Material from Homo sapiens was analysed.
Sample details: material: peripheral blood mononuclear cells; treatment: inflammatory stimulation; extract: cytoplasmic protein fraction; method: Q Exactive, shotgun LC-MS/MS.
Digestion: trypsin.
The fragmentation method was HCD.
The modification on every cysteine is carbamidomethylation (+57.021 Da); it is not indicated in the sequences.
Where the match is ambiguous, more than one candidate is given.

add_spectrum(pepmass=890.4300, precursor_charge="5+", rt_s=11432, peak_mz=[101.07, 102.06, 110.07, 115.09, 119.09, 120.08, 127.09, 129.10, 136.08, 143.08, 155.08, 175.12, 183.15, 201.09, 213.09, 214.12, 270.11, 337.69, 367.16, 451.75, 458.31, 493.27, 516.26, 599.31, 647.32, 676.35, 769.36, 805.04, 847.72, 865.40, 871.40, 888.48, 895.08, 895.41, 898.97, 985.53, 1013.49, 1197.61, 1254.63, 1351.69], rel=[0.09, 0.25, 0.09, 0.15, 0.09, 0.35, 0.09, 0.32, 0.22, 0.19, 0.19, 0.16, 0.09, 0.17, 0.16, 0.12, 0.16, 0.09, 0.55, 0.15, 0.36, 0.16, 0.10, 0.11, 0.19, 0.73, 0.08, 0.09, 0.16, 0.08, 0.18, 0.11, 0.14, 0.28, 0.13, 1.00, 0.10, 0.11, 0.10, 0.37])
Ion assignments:
175.12 y1
458.31 y4
888.48 y8
985.53 y9
493.27 y9²⁺
1197.61 y11
599.31 y11²⁺
1254.63 y12
1351.69 y13
676.35 y13²⁺
337.69 b5²⁺
451.75 b7²⁺
516.26 b8²⁺
647.32 b10²⁺
1013.49 b16²⁺
847.72 b20³⁺
871.40 b21³⁺
895.08 b22³⁺
115.09 internal-AA-CO
127.09 internal-PG-CO
143.08 internal-AA
155.08 internal-PG
201.09 internal-EA
213.09 internal-PD
214.12 internal-AAA
270.11 internal-GPD
367.16 internal-PGPD
101.07 imm Q
102.06 imm E
120.08 imm F
895.41 b22³⁺+i
Likeliest peptide: FRRVDIDEFDENKFVDEQEEAAAAAAEPGPDPSEVDGLLR as its M+1 isotope 85%
PTMs: none
Formula: C192H292N52O70
Backbone bonds with an ion: 15 of 39
Protein's organism: Homo sapiens
Measured neutral mass: 4447.114 Da (M+1 peak)